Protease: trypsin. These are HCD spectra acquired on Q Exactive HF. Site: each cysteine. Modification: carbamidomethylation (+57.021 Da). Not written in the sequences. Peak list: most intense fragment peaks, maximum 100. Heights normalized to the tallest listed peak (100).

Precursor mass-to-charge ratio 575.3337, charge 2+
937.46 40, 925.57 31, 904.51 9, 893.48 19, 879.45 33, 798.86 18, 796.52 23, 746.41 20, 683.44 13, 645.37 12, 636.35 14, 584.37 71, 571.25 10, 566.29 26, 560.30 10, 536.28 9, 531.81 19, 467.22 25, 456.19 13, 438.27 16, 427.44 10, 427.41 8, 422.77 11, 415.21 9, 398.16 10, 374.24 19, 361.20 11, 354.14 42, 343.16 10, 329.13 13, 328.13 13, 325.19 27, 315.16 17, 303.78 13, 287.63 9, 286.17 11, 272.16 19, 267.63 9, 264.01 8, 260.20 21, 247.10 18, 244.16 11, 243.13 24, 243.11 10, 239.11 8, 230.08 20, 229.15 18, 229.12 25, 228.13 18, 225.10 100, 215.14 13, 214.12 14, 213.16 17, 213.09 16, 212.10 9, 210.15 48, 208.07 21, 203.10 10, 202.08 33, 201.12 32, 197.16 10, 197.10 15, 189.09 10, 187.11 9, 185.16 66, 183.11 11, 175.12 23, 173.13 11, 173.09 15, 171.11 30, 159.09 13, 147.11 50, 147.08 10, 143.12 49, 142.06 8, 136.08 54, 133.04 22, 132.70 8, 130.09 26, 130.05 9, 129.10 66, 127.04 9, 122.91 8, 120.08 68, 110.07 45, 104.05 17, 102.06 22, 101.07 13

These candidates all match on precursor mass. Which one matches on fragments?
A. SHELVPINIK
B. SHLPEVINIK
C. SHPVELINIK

A, namely SHELVPINIK.

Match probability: 0.99
Matched peaks: 225.10 b(2), 584.37 y(5), 129.10 y(1)-H2O, 147.11 y(1), 110.07 immonium H, 354.14 b(3), 925.57 y(8), 325.19 PIN internal, 130.09 y(1)-NH3, 566.29 b(5), 467.22 b(4), 796.52 y(7), 102.06 immonium E, 260.20 y(2), 531.81 y(9)++, 374.24 y(3), 438.27 PINI internal, 197.10 a(2), 683.44 y(6)